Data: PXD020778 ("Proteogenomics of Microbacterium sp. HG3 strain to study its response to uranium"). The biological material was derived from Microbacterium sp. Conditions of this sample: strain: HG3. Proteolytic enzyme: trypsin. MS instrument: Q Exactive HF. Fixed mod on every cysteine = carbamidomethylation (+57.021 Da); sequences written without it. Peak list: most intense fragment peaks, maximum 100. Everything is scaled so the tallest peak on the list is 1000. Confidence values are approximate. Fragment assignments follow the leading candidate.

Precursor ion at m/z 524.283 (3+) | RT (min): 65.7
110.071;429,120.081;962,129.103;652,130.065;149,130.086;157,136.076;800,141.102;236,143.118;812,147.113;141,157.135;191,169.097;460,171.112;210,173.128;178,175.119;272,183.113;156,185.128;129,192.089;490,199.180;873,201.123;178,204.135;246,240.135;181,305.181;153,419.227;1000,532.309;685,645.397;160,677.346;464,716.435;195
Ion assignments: 147.11: y1; 204.14: y2; 305.18: y3; 419.23: y5; 532.31: y6; 645.40: y7; 716.44: y8; 129.10: y1-H2O; 130.09: y1-NH3; 199.18: a2; 240.14: int. PAA
Peptide call: IIEDDTPAALIGGTGK
Confidence: 0.90
Other possibilities: none
Formula: C68H115N17O25 | Matched intensity: 42%